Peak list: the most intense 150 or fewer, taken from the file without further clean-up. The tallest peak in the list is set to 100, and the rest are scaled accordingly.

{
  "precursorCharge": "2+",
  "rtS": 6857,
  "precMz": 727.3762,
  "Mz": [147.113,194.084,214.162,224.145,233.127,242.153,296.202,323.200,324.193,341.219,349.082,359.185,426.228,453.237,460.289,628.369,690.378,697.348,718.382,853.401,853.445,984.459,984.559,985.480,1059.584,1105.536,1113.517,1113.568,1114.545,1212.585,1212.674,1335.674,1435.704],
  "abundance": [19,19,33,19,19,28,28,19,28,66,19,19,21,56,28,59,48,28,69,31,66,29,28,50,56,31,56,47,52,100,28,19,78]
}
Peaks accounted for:
ion	m/z
y1 +K	147.113
y6	690.378
y7 +Y	853.445
y9 +EM	1113.517
y10 +V	1212.585
b2 +QL	242.153
b3 +V	341.219
b3-17	324.193
b4-17	453.237
parent-18(2+)	718.382
Candidate: QLVEMYMVEIAK (high)
Modifications: none
Chemical formula: C65H108N14O19S2
Calculated mass: 1452.7357 Da
Error: +1.5 ppm
Protein: IST1 homolog (D915_006997, A0A4E0RWL4)
Residues: 162-173
Species: Fasciola hepatica
Observed mass: 1452.738 Da
Stretches of unproven order: Q1-L2, E4-M5, M7-A11

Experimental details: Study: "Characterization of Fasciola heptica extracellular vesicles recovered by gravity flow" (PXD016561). Taxon: Fasciola hepatica. Recorded for this sample: material: extracellular vesicles from excretory-secretory products; time: adult stage, 5 h culture; extract: gravity flow dialysis isolation. Digested with trypsin.